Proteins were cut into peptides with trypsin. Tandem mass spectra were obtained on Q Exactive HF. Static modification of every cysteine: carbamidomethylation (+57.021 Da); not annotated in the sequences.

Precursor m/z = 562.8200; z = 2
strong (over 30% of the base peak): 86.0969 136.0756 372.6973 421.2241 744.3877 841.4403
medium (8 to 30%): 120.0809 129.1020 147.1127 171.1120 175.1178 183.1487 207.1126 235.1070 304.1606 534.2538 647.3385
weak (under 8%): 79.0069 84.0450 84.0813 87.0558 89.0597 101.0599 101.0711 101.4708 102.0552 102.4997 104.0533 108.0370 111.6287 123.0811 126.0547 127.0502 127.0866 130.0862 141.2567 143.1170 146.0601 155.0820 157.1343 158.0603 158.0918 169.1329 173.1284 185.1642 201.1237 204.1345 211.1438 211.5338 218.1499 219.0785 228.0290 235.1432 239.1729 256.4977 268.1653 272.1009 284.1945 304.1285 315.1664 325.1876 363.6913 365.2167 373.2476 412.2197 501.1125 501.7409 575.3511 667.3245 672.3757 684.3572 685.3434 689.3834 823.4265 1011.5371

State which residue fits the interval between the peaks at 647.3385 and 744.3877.
Observed 97.0492, residue mass 97.0528, matched to proline (P).

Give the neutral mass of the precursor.
Result 1123.625 Da; calc: (m/z − 1.00728) × 2.

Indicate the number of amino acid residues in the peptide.
The peptide is 10 residues long.

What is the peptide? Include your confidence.
1. LGIPPLTEER [confident, 99%]

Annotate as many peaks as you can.
ion	m/z
immonium E-18	84.0450
immonium L/I	86.0969
immonium E	102.0552
a2	143.1170
y1-17	158.0918
b2	171.1120
y1	175.1178
internal-IP-28	183.1487
internal-IP	211.1438
internal-GIP	268.1653
b3	284.1945
y2	304.1606
y5-18^2+	315.1664
y6-18^2+	363.6913
internal-GIPP	365.2167
y6^2+	372.6973
y7-18^2+	412.2197
y7^2+	421.2241
y4	534.2538
y5	647.3385
internal-PPLTEE	667.3245
y6	744.3877
y7-18	823.4265
y7	841.4403
y9	1011.5371